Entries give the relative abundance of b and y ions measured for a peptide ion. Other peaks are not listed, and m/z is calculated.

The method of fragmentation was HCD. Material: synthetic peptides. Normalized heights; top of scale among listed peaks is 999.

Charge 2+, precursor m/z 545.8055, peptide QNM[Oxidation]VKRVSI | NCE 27
132.102 84 y1
219.134 351 y2
243.109 285 b2
390.144 228 b3
424.755 378 y7++
436.742 296 b7++
474.303 702 y4
480.258 999 b8++
481.776 534 y8++
602.398 704 y5
701.467 551 y6
848.502 507 y7

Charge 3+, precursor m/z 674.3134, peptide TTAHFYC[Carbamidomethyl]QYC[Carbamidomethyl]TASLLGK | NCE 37
147.113 287 y1
203.103 162 b2
204.134 999 y2
317.218 847 y3
345.213 55 y7++
361.169 57 b6++
411.199 609 b4
425.229 44 y8++
430.302 256 y4
441.184 136 b7++
517.334 453 y5
558.267 908 b5
588.372 493 y6
689.419 724 y7
721.330 710 b6
849.450 598 y8
881.361 381 b7
960.443 55 y16++
1009.420 412 b8
1012.513 132 y9
1172.483 64 b9

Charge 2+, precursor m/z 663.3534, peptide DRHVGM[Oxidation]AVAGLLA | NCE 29
203.139 189 y2
272.135 17 b2
316.223 9 y3
356.663 47 b6++
373.245 10 y4
392.182 182 b7++
409.194 15 b3
441.716 188 b8++
444.282 16 y5
477.235 209 b9++
505.745 999 b10++
508.263 45 b4
543.350 3 y6
562.287 385 b11++
565.284 12 b5
618.830 115 b12++
712.320 16 b6
783.357 35 b7
818.444 17 y9
882.425 77 b8
953.462 56 b9
1010.484 180 b10
1123.568 181 b11

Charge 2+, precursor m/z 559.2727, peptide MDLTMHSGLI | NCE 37
132.102 454 y1
245.186 64 y2
247.075 999 b2
360.159 104 b3
461.206 93 b4
526.298 516 y5
657.339 161 y6
758.387 219 y7
871.471 121 y8
873.359 171 b8
986.498 171 y9

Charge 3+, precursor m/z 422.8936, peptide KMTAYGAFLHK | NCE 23
147.113 334 y1
272.666 309 y4++
284.172 247 y2
308.184 320 y5++
326.660 183 b6++
336.695 651 y6++
397.256 448 y3
418.227 551 y7++
432.228 982 b4
504.269 413 y9++
544.324 845 y4
560.784 156 b10++
569.789 604 y10++
595.291 153 b5
615.361 381 y5
652.312 563 b6
672.383 999 y6
723.349 291 b7
835.446 163 y7

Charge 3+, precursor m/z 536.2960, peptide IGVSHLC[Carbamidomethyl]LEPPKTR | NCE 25
171.113 91 b2
175.119 39 y1
251.161 10 y4++
270.181 38 b3
276.167 33 y2
299.687 999 y5++
357.213 16 b4
364.208 15 y6++
384.197 56 b7++
404.262 12 y3
420.751 13 y7++
440.739 77 b8++
494.272 77 b5
500.766 55 y8++
501.314 220 y4
505.260 211 b9++
553.787 62 b10++
557.308 132 y9++
598.367 829 y5
607.356 56 b6
625.837 190 y10++
669.353 476 y11++
718.888 251 y12++
727.410 62 y6
747.398 965 y13++
767.387 123 b7
840.494 32 y7
880.471 103 b8
1000.524 41 y8
1009.514 326 b9
1113.609 14 y9

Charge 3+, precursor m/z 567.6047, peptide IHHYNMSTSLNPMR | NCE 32
175.119 213 y1
202.110 108 y3++
251.150 245 b2
259.131 27 y4++
306.159 48 y2
333.161 663 b5++
359.189 15 y6++
388.209 243 b3
398.682 220 b6++
403.212 889 y3
442.198 195 b7++
492.721 61 b8++
517.255 999 y4
536.237 38 b9++
551.273 95 b4
575.771 8 y10++
592.779 27 b10++
630.339 476 y5
649.801 19 b11++
657.302 10 y11++
665.315 367 b5
717.371 727 y6
725.832 19 y12++
794.361 32 y13++
796.356 199 b6
818.419 563 y7
883.388 50 b7
905.451 282 y8
984.436 12 b8
1071.468 36 b9
1150.534 12 y10
1184.552 15 b10
1298.595 8 b11
1313.598 9 y11

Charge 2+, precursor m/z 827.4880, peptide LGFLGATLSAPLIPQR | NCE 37
171.113 203 b2
175.119 635 y1
318.181 511 b3
400.230 999 y3
513.314 194 y4
723.451 743 y6
794.488 329 y7
881.520 888 y8
994.604 470 y9
1095.652 534 y10
1166.689 232 y11
1223.711 923 y12

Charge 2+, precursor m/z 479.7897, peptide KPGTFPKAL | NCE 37
132.102 286 y1
203.139 261 y2
226.155 999 b2
266.150 13 b5++
283.176 31 b3
314.676 10 b6++
331.234 107 y3
378.724 12 b7++
384.224 48 b4
414.242 35 b8++
415.742 44 y8++
428.287 442 y4
531.293 461 b5
575.355 74 y5
628.345 172 b6
676.403 17 y6
733.424 97 y7
756.440 104 b7
827.477 12 b8
830.477 173 y8

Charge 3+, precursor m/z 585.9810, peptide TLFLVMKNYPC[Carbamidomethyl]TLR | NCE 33
175.119 114 y1
215.139 704 b2
288.203 39 y2
323.671 141 y5++
362.207 214 b3
389.251 62 y3
405.202 14 y6++
475.292 52 b4
526.271 314 y8++
549.281 146 y4
574.360 18 b5
591.792 283 y9++
641.326 315 y10++
646.334 999 y5
697.868 275 y11++
771.402 390 y12++
809.397 368 y6
827.944 20 y13++
923.440 740 y7
947.538 54 b8
1051.535 300 y8
1110.602 10 b9
1182.576 268 y9
1281.644 93 y10

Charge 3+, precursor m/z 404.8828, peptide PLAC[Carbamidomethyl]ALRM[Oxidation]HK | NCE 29
147.113 176 y1
211.144 197 b2
282.181 36 b3
284.172 26 y2
386.218 12 y6++
391.721 22 b7++
431.207 14 y3
465.238 19 b8++
466.234 182 y7++
501.752 999 y8++
533.768 34 b9++
558.294 861 y9++
587.308 22 y4
700.392 19 y5
771.429 41 y6
929.470 15 b8
931.460 29 y7

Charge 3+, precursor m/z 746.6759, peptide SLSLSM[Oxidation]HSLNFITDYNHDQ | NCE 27
147.076 11 y1
201.123 203 b2
288.155 64 b3
399.162 105 y3
446.675 50 y7++
503.217 23 y8++
513.205 88 y4
543.766 202 b10++
617.300 374 b11++
673.842 24 b12++
676.269 154 y5
724.366 16 b13++
772.366 23 b7
791.295 202 y6
892.343 999 y7
919.394 120 y15++
972.482 52 b9
975.936 69 y16++
1005.427 224 y8
1019.452 295 y17++
1086.525 164 b10
1152.496 50 y9
1233.593 211 b11
1266.539 51 y10

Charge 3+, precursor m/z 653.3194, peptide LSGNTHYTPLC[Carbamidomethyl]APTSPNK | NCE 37
147.113 100 y1
201.123 198 b2
258.145 21 b3
261.156 163 y2
305.651 8 b6++
322.174 231 y6++
357.693 10 y7++
358.208 836 y3
387.182 9 b7++
437.706 29 b8++
437.708 29 y8++
445.241 389 y4
473.235 16 b5
486.233 65 b9++
542.775 40 b10++
542.776 40 y10++
546.288 164 y5
610.294 126 b6
643.341 999 y6
714.378 284 y7
757.359 15 b14++
773.358 168 b7
874.405 521 b8
874.409 521 y8
922.933 12 y17++
971.458 72 b9
987.493 45 y9
1084.542 230 b10
1084.546 230 y10
1185.593 51 y11
1244.573 17 b11
1315.610 8 b12
1348.657 32 y12